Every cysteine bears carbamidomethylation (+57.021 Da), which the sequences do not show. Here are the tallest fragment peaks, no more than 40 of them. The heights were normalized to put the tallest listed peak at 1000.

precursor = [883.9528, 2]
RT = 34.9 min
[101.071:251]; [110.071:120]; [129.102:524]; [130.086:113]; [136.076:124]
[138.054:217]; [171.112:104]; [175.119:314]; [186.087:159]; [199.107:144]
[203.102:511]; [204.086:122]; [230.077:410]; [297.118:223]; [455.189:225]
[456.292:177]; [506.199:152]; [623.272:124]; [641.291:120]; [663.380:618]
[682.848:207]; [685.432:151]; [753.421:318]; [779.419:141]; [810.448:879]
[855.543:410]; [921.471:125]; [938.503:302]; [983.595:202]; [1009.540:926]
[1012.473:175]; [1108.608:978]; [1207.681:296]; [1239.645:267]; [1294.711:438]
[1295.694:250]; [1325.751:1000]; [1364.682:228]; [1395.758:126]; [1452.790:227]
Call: EGQGTSVVAQGPSRPLPS
Reliability: confident, 99%
Modified residues: none; Theoretical neutral mass: 1765.8959 Da; Explained intensity: 50%; Bond coverage: 10 of 17; Protein's organism: Homo sapiens; Residues the ladder does not order: E1-Q3, P12-L16, P17-S18
Peak labels: 101.071 Imm-Q | 171.112 VA internal | 186.087 GQ internal | 203.102 y2 | 297.118 b3-H2O | 455.189 b5-H2O | 641.291 b7-H2O | 753.421 y7 | 810.448 y8 | 921.471 y9-NH3 | 938.503 y9 | 1009.540 y10 | 1108.608 y11 | 1207.681 y12 | 1294.711 y13 | 1395.758 y14 | 1452.790 y15

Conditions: Sample: Homo sapiens. Conditions of this sample: material: liver tissue; method: LC-MS/MS, Q Exactive HF. The spectra were recorded with HCD fragmentation.